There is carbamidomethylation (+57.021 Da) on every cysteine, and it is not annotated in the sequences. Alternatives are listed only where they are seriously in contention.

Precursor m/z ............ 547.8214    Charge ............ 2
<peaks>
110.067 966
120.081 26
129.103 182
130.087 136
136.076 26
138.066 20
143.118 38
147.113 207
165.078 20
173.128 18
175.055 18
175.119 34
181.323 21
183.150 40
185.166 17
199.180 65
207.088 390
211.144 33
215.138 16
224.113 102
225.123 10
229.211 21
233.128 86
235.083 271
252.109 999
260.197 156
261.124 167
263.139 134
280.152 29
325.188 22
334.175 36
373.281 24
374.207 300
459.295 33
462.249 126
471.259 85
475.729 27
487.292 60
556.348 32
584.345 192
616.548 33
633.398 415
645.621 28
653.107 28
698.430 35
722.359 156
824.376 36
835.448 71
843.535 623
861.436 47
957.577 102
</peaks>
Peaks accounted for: y1 (147.113) | y2 (260.197) | y3 (373.281) | y5 (633.398) | y7 (843.535) | y8 (957.577) | b2 (252.109) | b4 (462.249) | b5++ (280.152) | b6 (722.359) | b7 (835.448) | y1-H2O (129.103) | y1-NH3 (130.087) | b2-NH3 (235.083) | a2 (224.113) | internal PL-CO (183.150) | internal PL (211.144) | internal PY-CO (233.128) | internal PY (261.124) | internal NPL (325.188) | internal LPY (374.207) | internal PLPY (471.259) | internal LPYL (487.292) | internal PLPYL (584.345) | Y immonium (136.076)
Proposed peptides: {"HNPLPYLLK": "firm"}
Modified residues: none | Formula: C53H83N13O12 | Monoisotopic mass: 1093.6284 Da | Cleavages seen: 7 of 8 | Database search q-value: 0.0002 | Protein: Cytosol aminopeptidase (S-Lap5, Q8T4F1) | Location: 517-525 | Organism: Drosophila melanogaster | Residues whose order the peaks leave open: P3-L4

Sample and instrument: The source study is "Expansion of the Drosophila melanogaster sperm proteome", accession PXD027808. The biological source of the sample is Drosophila melanogaster. The sample: strain: w1118; material: sperm from seminal vesicles; time: 7 days old; medium: cornmeal medium. The digesting enzyme was trypsin. Instrument = Q Exactive.